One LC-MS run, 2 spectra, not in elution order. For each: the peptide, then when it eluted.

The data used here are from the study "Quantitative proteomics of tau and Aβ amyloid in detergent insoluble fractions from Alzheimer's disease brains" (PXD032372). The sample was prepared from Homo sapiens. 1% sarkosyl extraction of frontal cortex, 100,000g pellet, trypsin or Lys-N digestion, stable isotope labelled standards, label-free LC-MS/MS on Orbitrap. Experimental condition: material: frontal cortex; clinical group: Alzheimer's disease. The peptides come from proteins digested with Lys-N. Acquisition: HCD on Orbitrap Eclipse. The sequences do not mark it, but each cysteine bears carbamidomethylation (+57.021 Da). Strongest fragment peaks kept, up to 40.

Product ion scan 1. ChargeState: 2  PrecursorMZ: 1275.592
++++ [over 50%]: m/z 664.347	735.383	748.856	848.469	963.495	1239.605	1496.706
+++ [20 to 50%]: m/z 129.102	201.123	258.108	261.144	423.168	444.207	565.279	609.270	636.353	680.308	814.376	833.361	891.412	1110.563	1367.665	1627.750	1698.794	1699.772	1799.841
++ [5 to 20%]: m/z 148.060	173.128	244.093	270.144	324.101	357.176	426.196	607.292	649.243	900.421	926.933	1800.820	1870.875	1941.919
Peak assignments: 148.060 y1; 261.144 y2; 609.270 y6; 680.308 y7; 565.279 b4; 664.347 b5; 735.383 b6; 848.469 b7; 963.495 b8; 1110.563 b9; 1239.605 b10; 1367.665 b11; 1496.706 b12; 748.856 b12^2; 1627.750 b13; 814.376 b13^2; 1698.794 b14; 1799.841 b15; 900.421 b15^2; 1870.875 b16; 1941.919 b17; 891.412 b15-H2O^2; 926.933 b16-H2O^2; 636.353 a5; 173.128 int. SL-CO; 201.123 int. SL; 258.108 int. EQ; 324.101 int. CY; 423.168 int. CYV
Candidate peptides:
- KLCYVALDFEQEMATAASSSSLE	99%
RT: 104.9 min

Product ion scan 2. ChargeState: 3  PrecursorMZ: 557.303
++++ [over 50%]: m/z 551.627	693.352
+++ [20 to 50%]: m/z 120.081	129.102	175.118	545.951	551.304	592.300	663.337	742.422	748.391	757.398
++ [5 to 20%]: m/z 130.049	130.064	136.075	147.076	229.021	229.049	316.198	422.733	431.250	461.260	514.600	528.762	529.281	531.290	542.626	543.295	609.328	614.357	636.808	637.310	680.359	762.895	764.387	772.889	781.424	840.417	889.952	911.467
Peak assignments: 175.118 y1; 609.328 y4; 680.359 y5; 781.424 y6; 636.808 y10^2; 693.352 y11^2; 514.600 y12^3; 614.357 b5; 742.422 b6; 531.290 b9^2; 748.391 b12^2; 461.260 y3-NH3; 592.300 y4-NH3; 663.337 y5-NH3; 764.387 y6-NH3; 911.467 y7-NH3; 762.895 y12-NH3^2; 551.304 precursor-H2O^3; 551.627 precursor-NH3^3; 120.081 F immonium; 637.310 y10^2+i
Candidate peptides:
- KRISEQFTAMFRR	99%
RT: 47.7 min